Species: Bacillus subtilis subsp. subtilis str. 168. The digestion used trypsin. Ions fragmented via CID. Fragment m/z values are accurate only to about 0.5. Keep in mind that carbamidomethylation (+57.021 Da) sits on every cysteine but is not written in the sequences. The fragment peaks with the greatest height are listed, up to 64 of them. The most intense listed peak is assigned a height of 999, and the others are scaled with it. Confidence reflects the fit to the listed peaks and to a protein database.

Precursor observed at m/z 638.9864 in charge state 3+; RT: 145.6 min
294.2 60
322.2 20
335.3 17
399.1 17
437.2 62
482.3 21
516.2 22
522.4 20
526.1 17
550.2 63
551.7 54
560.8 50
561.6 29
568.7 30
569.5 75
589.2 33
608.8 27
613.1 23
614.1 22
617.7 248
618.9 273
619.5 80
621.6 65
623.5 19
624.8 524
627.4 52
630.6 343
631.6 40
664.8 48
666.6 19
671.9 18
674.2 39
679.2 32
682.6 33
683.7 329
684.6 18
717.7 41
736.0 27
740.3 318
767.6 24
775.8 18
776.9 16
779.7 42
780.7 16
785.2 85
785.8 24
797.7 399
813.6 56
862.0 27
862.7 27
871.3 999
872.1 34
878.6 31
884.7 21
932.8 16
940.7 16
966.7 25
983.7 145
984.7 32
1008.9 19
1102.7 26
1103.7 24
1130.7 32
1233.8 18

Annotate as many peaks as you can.
482.3  y4+
569.5  y5+
682.6  y6+
813.6  y7+
884.7  y8+
983.7  y9+
618.9  y11++
683.7  y12++
740.3  y13++
797.7  y14++
871.3  y15++
437.2  b3+
1102.7  b9+
1233.8  b10+
617.7  b10++
674.2  b11++
717.7  b12++
294.2  a2+
984.7  y9+ M+1

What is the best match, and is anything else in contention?
[+43.0058]-MFDIEPRVAMLSFSTK
Conf.: 85%
Close rivals: none of these (confidence 15%)